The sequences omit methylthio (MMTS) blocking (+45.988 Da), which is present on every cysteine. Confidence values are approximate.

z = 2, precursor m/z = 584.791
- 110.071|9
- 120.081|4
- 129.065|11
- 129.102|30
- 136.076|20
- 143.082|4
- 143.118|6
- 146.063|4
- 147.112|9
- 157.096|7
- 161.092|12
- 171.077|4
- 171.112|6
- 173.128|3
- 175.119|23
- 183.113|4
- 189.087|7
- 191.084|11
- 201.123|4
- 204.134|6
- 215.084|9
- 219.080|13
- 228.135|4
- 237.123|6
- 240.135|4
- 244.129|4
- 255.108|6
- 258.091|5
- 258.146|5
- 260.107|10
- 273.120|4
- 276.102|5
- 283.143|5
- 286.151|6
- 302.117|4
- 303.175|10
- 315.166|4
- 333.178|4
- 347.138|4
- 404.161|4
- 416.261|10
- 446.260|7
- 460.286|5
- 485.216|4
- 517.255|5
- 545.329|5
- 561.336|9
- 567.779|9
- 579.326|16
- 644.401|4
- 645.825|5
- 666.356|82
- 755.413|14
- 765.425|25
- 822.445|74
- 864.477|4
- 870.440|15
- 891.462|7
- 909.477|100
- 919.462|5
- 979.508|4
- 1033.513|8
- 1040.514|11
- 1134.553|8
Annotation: b2 at 129.065, int. GV-CO at 129.102, imm Y at 136.076, int. GV at 157.096, y1 at 175.119, int. MS-CO at 191.084, int. MS at 219.080, int. SGV at 244.129, int. MSG-H2O at 258.091, b3 at 260.107, int. MSG at 276.102, y2-NH3 at 286.151, y2 at 303.175, b4 at 347.138, b5 at 404.161, y3 at 416.261, b6-H2O at 485.216, y4 at 579.326, y5 at 666.356, y6 at 765.425, y7 at 822.445, y8-H2O at 891.462, y8 at 909.477, y9 at 1040.514
Candidate peptides: {"GAMSGVSYIQR": 0.99}
Mods: none
Chemical formula: C49H81N15O16S
Intensity explained: 67%
Bond coverage: 9 of 10
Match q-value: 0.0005
Order taken from the database: G1-A2

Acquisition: The protein sample was treated with trypsin for digestion. MS/MS on Orbitrap Exploris 480, fragmentation by HCD.